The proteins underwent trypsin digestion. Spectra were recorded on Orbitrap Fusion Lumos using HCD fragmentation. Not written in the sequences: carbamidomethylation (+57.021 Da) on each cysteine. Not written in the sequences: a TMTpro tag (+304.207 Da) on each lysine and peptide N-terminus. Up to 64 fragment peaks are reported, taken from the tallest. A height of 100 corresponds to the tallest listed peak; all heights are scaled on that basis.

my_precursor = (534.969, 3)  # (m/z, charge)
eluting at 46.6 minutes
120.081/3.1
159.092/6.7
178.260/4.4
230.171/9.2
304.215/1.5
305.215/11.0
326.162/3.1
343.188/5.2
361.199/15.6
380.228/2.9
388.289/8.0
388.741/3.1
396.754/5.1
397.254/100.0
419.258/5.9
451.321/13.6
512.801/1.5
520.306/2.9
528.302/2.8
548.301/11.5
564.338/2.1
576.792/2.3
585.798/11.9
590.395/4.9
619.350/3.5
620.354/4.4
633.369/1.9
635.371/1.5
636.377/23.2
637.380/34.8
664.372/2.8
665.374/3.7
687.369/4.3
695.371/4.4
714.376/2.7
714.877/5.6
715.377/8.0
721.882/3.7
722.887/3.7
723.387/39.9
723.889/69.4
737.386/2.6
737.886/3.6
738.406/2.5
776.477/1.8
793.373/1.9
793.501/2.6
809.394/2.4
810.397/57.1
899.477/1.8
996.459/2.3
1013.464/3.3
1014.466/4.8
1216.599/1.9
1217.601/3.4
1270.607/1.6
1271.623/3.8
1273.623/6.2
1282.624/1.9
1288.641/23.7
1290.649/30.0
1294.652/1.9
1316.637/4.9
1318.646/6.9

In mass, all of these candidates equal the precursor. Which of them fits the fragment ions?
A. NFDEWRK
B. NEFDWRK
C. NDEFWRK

Selected: B, NEFDWRK. Matched b and y ion counts: 8 for A, 10 for B and 8 for C.

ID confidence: very high
Marked peaks:
- 120.081: F immonium
- 159.092: W immonium
- 304.215: y2^2
- 305.215: whole tag
- 388.741: y3-NH3^2
- 397.254: y3^2
- 419.258: b1
- 451.321: y1
- 520.306: a2
- 528.302: y5^2
- 548.301: b2
- 576.792: b6^2
- 590.395: y2-NH3
- 695.371: b3
- 776.477: y3-NH3
- 793.373: b4-NH3
- 793.501: y3
- 810.397: b4